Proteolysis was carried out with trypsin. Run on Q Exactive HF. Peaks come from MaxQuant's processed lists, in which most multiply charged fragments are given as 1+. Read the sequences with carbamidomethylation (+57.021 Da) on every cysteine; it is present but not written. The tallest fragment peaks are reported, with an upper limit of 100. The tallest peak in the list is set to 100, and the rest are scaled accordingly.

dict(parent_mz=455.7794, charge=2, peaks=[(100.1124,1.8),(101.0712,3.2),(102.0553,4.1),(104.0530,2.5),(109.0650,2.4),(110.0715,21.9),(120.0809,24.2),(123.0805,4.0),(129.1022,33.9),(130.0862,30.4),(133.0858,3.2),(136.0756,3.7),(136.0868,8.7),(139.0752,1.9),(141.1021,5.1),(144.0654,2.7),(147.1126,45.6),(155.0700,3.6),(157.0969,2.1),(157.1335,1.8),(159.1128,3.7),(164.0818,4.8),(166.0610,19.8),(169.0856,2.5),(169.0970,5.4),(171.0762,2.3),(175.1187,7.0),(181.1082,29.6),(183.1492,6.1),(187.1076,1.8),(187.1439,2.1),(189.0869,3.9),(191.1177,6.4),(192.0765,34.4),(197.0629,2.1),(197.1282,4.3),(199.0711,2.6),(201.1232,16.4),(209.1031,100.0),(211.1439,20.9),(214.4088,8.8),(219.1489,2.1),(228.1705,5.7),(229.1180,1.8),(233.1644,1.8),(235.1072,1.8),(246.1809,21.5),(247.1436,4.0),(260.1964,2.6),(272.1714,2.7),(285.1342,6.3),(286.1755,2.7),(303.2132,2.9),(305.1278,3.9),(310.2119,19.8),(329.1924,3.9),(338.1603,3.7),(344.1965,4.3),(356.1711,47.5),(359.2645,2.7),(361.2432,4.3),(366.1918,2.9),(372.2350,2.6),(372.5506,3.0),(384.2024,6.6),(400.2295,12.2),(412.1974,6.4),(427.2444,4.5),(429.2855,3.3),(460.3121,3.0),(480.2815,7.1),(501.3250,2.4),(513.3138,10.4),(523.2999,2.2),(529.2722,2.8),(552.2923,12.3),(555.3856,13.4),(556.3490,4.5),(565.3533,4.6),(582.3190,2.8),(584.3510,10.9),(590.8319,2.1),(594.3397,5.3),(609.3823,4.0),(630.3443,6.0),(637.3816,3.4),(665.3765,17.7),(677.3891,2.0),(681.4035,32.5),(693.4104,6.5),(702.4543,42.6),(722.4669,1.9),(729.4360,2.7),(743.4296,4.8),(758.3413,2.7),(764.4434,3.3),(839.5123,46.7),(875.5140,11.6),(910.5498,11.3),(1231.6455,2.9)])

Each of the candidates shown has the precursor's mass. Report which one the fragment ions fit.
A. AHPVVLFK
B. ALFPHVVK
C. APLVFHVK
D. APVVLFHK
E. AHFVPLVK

E: AHFVPLVK. Ion types: b and y; matched: 5 for A, 5 for B, 6 for C, 4 for D and 11 for E.

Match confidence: 0.98
Fragment assignments: immonium H = 110.0715; immonium F = 120.0809; y1-H2O = 129.1022; y1-NH3 = 130.0862; y1 = 147.1126; a2 = 181.1082; int(PL-CO) = 183.1492; int(VP) = 197.1282; b2 = 209.1031; int(PL) = 211.1439; int(FV-CO) = 219.1489; y2-H2O = 228.1705; y2 = 246.1809; int(FV) = 247.1436; int(HF) = 285.1342; int(VPL) = 310.2119; b3-H2O = 338.1603; int(FVP) = 344.1965; b3 = 356.1711; y3 = 359.2645; int(HFV) = 384.2024; b5 = 552.2923; y5 = 555.3856; a6 = 637.3816; b6 = 665.3765; y6 = 702.4543; b7 = 764.4434; y7 = 839.5123; prec = 910.5498